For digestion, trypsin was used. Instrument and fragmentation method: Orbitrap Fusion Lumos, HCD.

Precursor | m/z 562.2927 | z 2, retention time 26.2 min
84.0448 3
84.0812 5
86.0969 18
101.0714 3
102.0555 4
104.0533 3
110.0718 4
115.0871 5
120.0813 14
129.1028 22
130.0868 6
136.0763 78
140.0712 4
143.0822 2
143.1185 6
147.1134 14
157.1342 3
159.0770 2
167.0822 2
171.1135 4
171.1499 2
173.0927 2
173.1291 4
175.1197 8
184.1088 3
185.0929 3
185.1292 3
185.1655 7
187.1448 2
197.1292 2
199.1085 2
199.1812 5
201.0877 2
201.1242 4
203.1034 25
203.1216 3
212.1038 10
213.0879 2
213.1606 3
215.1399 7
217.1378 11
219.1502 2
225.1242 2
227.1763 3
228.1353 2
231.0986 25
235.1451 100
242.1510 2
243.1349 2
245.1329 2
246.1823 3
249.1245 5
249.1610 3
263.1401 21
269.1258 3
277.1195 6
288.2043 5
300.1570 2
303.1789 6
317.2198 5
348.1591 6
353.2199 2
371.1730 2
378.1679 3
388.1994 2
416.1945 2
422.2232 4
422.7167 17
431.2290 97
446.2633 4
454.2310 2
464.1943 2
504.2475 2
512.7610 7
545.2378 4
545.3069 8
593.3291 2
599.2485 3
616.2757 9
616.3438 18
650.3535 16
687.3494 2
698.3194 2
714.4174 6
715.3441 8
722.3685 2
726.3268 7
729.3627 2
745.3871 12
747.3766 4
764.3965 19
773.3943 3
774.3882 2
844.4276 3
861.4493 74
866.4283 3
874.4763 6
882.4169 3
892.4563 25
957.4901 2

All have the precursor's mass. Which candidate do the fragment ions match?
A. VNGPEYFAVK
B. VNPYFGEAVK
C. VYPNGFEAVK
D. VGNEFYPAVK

Candidate C.

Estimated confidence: 99%
Annotation: 84.0448 is immonium E-H2O, 84.0812 is immonium K-NH3, 102.0555 is immonium E, 120.0813 is immonium F, 129.1028 is y1-H2O, 130.0868 is y1-NH3, 136.0763 is immonium Y, 143.1185 is internal-AV-CO, 147.1134 is y1, 171.1135 is internal-AV, 173.0927 is internal-EA-CO, 184.1088 is internal-PN-CO, 201.0877 is internal-EA, 212.1038 is internal-PN, 235.1451 is a2, 245.1329 is b2-H2O, 246.1823 is y2, 249.1245 is internal-FE-CO, 263.1401 is b2, 269.1258 is internal-PNG, 277.1195 is internal-FE, 300.1570 is internal-EAV, 317.2198 is y3, 348.1591 is internal-FEA, 416.1945 is internal-PNGF, 422.2232 is y8-H2O 2+, 422.7167 is y8-NH3 2+, 431.2290 is y8 2+, 446.2633 is y4, 504.2475 is y9-NH3 2+, 512.7610 is y9 2+, 545.2378 is internal-PNGFE, 593.3291 is y5, 616.2757 is internal-PNGFEA, 650.3535 is y6, 747.3766 is y7-NH3, 764.3965 is y7, 844.4276 is y8-NH3, 861.4493 is y8